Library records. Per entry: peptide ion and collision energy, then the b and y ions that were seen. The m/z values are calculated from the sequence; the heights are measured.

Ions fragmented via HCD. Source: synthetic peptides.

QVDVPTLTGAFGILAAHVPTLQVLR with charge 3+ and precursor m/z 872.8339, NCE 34
175.119	68	y1
228.134	156	b2
288.203	24	y2
343.161	443	b3
365.235	5	y6++
387.271	26	y3
413.761	5	y7++
442.230	93	b4
515.330	36	y4
531.825	12	y9++
567.343	9	y10++
602.862	13	y11++
628.414	17	y5
659.404	15	y12++
715.946	8	y13++
729.462	17	y6
744.456	28	y14++
753.414	3	b7
817.991	47	y15++
826.515	999	y7
853.509	26	y16++
882.020	74	y17++
925.583	277	y8
932.544	97	y18++
982.520	4	b10
989.086	56	y19++
1039.610	49	y20++
1062.642	370	y9
1088.136	298	y21++
1115.615	8	b22++
1133.679	322	y10
1137.670	13	y22++
1186.610	6	b12
1195.184	18	y23++
1204.716	350	y11
1317.800	348	y12
1430.884	58	y13
1487.906	222	y14
1634.974	118	y15
1706.011	31	y16
1763.033	60	y17
1864.080	37	y18
1977.164	5	y19

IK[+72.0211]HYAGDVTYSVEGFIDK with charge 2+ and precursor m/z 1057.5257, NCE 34
147.113	286	y1
262.140	491	y2
314.207	265	b2
375.224	314	y3
451.266	999	b3
522.292	160	y4
579.314	444	y5
614.330	151	b4
685.367	138	b5
708.356	381	y6
807.425	130	y7
857.415	177	b7
894.457	274	y8
900.926	110	y16++
956.484	216	b8
1000.984	78	y17++
1057.520	310	y9
1057.531	310	b9
1158.568	180	y10
1257.636	142	y11
1372.663	65	y12
1429.685	187	y13
1500.722	214	y14
1663.785	139	y15
1800.844	87	y16

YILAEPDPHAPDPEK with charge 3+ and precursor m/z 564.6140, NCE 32
147.113	687	y1
277.155	999	b2
373.208	964	y3
390.239	62	b3
397.196	149	y7++
445.722	933	y8++
488.235	7	y4
551.762	450	y10++
590.318	47	b5
616.283	25	y11++
651.802	109	y12++
656.325	137	y6
660.317	406	b12++
687.371	26	b6
708.344	173	y13++
708.843	155	b13++
793.384	74	y7
890.437	574	y8
899.451	8	b8
1102.516	199	y10
1231.559	9	y11
1302.596	70	y12

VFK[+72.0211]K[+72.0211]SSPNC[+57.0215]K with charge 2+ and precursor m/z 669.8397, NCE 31
147.113	299	y1
247.144	362	b2
307.143	13	y2
447.260	999	b3
459.750	26	b7++
605.271	11	y5
647.376	145	b4
734.408	17	b5
821.440	37	b6

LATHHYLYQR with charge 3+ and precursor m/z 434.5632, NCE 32
175.119	382	y1
185.128	297	b2
233.624	92	y3++
280.651	21	b5++
303.178	262	y2
362.182	85	b6++
423.235	23	b4
440.227	599	y6++
466.241	460	y3
500.256	43	b8++
508.757	544	y7++
559.281	382	y8++
560.294	102	b5
564.285	45	b9++
579.325	342	y4
594.799	851	y9++
723.357	66	b6
742.388	874	y5
879.447	999	y6
1016.506	58	y7

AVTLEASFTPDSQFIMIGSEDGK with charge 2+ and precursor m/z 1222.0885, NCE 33
147.113	144	y1
171.113	238	b2
272.160	553	b3
319.161	172	y3
385.245	160	b4
535.236	196	y5
592.257	999	y6
705.341	539	y7
836.382	884	y8
949.466	235	y9
1096.534	232	y10
1523.705	857	y14
1624.752	229	y15

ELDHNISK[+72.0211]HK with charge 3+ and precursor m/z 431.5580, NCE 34
147.113	240	y1
242.648	58	y3++
284.172	919	y2
286.164	128	y4++
399.727	40	y6++
468.257	243	y7++
484.288	541	y3
525.770	240	y8++
571.320	999	y4
582.312	87	y9++
609.263	61	b5
684.404	180	y5
798.447	299	y6

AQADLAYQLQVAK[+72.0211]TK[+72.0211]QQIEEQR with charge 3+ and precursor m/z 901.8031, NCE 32
136.074	999	immonium Y
175.119	710	y1
200.103	784	b2
271.140	227	b3
303.178	504	y2
337.677	12	y5++
386.167	205	b4
432.220	589	y3
465.736	18	y7++
499.251	387	b5
561.263	942	y4
565.794	25	y8++
570.288	340	b6
616.318	52	y9++
674.347	484	y5
716.376	229	y10++
733.352	184	b7
751.894	8	y11++
787.415	22	b14++
802.405	576	y6
861.410	218	b8
922.000	12	y14++
930.464	761	y7
951.502	18	b16++
974.494	287	b9
1015.531	19	b17++
1067.561	20	y16++
1102.553	120	b10
1130.580	404	y8
1159.621	25	y18++
1201.621	288	b11
1231.628	695	y9
1272.658	46	b12
1316.682	4	y21++
1431.744	215	y10
1472.774	22	b13
1502.781	189	y11
1601.849	100	y12
1729.908	6	y13
1842.992	8	y14

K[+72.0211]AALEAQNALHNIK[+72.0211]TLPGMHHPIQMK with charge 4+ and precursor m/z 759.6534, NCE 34
147.113	109	y1
272.160	413	b2
278.153	126	y2
343.198	999	b3
377.207	33	y6++
392.714	13	b7++
406.212	98	y3
407.219	12	b11+++
445.737	112	y7++
456.282	63	b4
519.296	50	y4
539.768	27	y9++
585.324	50	b5
588.294	431	y10++
616.349	517	y5
644.836	58	y11++
652.010	33	y16+++
656.361	28	b6
667.347	24	b12++
689.705	14	y17+++
695.360	46	y12++
713.384	22	y18+++
723.889	15	b13++
753.408	195	y6
795.418	55	y13++
807.422	16	b21+++
817.763	79	y21+++
851.960	17	y14++
860.777	60	y22+++
890.466	105	y7
908.982	51	y15++
922.151	65	y24+++
969.500	57	b9
977.511	126	y16++
1021.507	22	y8
1034.053	26	y17++
1069.572	29	y18++
1078.528	92	y9
1126.593	59	y19++
1175.581	974	y10
1190.622	34	y20++
1226.141	79	y21++
1288.665	79	y11
1290.662	52	y22++
1333.686	16	b12
1389.713	142	y12
1446.770	34	b13
1589.829	89	y13
1702.913	18	y14
1816.956	19	y15

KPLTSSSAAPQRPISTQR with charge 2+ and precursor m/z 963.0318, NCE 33
175.119	999	y1
226.155	135	b2
303.178	94	y2
339.239	225	b3
404.225	97	y3
440.287	118	b4
491.257	206	y4
701.383	737	b7
701.394	737	y6
743.392	98	y14++
772.420	239	b8
793.916	171	y15++
843.457	521	b9
850.458	176	y16++
875.976	168	b17++
898.984	422	y17++
1068.568	97	b11
1082.607	244	y9
1224.670	334	b12
1224.681	334	y11
1485.777	91	y14
1750.945	265	b17

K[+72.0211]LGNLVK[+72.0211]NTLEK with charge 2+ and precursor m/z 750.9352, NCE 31
147.113	673	y1
276.155	256	y2
314.207	548	b2
371.229	377	b3
389.239	124	y3
485.272	214	b4
490.287	77	y4
506.295	22	b8++
598.356	259	b5
604.330	380	y5
697.424	84	b6
804.446	767	y6
897.540	8	b7
903.515	439	y7
1016.599	161	y8
1112.631	12	b9
1130.642	88	y9
1187.663	999	y10
1300.747	53	y11